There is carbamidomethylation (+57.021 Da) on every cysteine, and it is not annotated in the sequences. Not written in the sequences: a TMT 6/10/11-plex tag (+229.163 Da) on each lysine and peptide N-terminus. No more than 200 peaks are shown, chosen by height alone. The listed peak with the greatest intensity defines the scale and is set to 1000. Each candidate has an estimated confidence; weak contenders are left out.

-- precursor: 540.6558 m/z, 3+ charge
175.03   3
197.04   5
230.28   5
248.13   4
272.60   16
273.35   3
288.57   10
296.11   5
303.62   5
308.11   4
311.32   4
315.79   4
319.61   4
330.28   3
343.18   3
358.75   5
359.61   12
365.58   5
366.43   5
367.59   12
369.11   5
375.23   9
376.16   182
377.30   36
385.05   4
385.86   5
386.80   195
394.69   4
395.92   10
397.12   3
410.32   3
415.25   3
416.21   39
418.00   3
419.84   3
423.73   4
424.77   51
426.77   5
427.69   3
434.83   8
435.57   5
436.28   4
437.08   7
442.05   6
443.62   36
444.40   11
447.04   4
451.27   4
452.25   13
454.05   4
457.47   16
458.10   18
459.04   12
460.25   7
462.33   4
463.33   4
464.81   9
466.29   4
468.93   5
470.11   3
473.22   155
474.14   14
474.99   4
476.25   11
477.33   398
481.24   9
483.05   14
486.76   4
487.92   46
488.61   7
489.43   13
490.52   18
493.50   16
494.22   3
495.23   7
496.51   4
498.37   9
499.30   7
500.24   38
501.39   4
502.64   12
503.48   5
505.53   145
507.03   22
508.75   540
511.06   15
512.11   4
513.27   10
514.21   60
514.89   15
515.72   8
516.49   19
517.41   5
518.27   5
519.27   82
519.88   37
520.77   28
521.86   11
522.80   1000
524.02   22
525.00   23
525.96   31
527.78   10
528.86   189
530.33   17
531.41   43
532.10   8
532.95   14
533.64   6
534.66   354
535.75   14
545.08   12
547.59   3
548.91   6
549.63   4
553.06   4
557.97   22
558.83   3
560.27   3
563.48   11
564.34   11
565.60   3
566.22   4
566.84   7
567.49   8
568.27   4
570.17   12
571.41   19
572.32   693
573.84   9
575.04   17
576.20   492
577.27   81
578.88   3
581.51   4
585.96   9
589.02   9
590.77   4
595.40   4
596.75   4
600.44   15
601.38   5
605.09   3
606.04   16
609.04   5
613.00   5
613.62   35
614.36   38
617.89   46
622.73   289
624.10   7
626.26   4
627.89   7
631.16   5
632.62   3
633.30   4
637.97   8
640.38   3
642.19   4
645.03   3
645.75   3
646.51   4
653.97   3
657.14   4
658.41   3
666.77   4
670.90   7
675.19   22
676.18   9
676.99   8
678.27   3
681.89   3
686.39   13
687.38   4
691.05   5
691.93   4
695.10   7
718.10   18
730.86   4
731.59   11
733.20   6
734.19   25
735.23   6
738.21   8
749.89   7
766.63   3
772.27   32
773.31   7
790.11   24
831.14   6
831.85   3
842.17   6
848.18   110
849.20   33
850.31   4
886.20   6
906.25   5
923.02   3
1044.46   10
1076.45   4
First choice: QTFQNPVVTK
Match probability: 99%
Modifications: only the fixed ones | Mass error: +0.5 ppm | Share of listed intensity explained: 62% | Backbone bonds with an ion: 6 of 9 | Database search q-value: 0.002 | Neutral mass: 1618.946 Da
Annotated peaks: 376.16 (y1) | 477.33 (y2) | 576.20 (y3) | 675.19 (y4) | 772.27 (y5) | 386.80 (y5(2+)) | 443.62 (y6(2+)) | 734.19 (b4) | 848.18 (b5) | 424.77 (b5(2+)) | 473.22 (b6(2+)) | 522.80 (b7(2+)) | 572.32 (b8(2+)) | 622.73 (b9(2+) or y9-H2O(2+)) | 534.66 (precursor-H2O(3+)) | 377.30 (y1 13C) | 577.27 (y3 13C) | 676.18 (y4 13C) | 735.23 (b4 13C) | 773.31 (y5 13C) | 849.20 (b5 13C)

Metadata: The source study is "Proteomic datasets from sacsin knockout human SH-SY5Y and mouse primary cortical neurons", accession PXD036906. The sample is from Mus musculus. Enzymatic digestion was performed using trypsin. These are CID spectra. Fragment tolerance: 0.5 m/z.